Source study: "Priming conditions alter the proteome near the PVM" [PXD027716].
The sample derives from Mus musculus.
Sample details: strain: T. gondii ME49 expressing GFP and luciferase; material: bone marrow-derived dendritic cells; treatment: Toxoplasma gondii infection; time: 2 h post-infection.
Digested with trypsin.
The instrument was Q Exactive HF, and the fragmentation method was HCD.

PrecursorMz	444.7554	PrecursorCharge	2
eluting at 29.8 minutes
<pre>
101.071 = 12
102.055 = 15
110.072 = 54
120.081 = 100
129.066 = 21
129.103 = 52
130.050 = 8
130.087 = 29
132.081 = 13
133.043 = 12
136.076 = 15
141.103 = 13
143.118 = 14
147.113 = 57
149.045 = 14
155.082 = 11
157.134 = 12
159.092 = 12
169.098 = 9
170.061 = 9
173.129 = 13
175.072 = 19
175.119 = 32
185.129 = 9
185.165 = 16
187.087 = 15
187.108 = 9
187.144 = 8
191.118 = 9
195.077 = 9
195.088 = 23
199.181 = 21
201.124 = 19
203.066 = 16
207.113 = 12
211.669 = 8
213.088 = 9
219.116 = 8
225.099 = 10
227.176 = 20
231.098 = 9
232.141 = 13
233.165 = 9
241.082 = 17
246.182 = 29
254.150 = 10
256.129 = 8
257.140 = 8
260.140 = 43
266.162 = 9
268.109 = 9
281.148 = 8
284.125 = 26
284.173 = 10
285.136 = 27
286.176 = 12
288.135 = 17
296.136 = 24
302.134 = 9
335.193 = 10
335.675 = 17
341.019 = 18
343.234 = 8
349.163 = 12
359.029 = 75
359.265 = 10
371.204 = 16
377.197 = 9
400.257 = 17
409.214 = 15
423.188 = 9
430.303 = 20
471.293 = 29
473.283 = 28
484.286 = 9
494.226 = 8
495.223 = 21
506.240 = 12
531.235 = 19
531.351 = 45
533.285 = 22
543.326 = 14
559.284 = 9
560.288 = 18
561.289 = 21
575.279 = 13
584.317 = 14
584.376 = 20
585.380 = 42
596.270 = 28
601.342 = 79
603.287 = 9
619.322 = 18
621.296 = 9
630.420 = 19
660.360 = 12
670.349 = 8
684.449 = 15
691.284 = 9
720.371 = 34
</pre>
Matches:
- EEVTAIVK 90%
Modifications: none; Calculated mass: 887.4964 Da; Explained intensity: 16%; Protein match: Arf-GAP with Rho-GAP domain, ANK repeat and PH domain-containing protein 1 (Arap1, Q4LDD4); Location: 1153-1160; Neutral mass: 887.496 Da; Order not fixed by the main ion series: none
Matched peaks:
102.06,a1
129.10,y1-H2O
130.09,y1-NH3
147.11,y1
231.10,a2
241.08,b2-H2O
246.18,y2
359.27,y3
430.30,y4
531.35,y5
630.42,y6
Apparently also in the isolation window: DSVIAGPVK, charge 2, m/z 443.26; its peaks: b2 203.07, b3 302.13, y3 343.23, y4 400.26, y5 471.29, y6 584.38